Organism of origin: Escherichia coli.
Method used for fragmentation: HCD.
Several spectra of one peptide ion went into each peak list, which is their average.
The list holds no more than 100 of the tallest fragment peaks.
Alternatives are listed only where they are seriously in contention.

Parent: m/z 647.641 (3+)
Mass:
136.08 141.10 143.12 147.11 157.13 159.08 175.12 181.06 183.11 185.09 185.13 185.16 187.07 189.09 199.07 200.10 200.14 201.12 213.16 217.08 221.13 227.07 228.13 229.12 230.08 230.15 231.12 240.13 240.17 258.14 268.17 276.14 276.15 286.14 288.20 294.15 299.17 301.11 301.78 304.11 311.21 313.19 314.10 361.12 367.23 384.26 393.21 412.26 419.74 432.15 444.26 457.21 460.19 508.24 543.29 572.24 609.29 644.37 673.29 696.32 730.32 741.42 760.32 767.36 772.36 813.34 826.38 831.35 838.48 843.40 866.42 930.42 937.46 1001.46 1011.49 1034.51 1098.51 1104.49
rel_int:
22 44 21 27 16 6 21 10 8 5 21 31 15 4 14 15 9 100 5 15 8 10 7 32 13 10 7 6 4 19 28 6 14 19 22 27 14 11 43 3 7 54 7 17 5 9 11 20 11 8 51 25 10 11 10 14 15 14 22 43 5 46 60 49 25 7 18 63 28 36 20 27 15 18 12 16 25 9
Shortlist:
1. IAQVMNDAPAVASTDYM[Oxidation]K, 0.99
Mods: oxidation on M17
Explained intensity: 56%
Order not fixed by the main ion series: I1-A2, N6-D7
Peak assignments: 136.08 is immonium Y; 147.11 is y1; 157.13 is a2; 185.13 is b2; 230.15 is y2-CH4SO; 240.13 is int(APA); 258.14 is int(VAS); 268.17 is int(PAV); 276.14 is y2-H2O; 294.15 is y2; 299.17 is int(AQV); 301.11 is int(NDA); 304.11 is int(STD); 313.19 is b3; 361.12 is int(MND); 384.26 is a4; 393.21 is y3-CH4SO; 412.26 is b4; 432.15 is int(MNDA); 457.21 is y3; 460.19 is int(VMND); 508.24 is y4-CH4SO; 543.29 is b5; 572.24 is y4; 609.29 is y5-CH4SO; 673.29 is y5; 696.32 is y6-CH4SO; 760.32 is y6; 767.36 is y7-CH4SO; 772.36 is b7; 813.34 is y7-H2O; 826.38 is b8-NH3; 831.35 is y7; 843.40 is b8; 866.42 is y8-CH4SO; 930.42 is y8; 937.46 is y9-CH4SO; 1001.46 is y9; 1011.49 is b10; 1034.51 is y10-CH4SO; 1098.51 is y10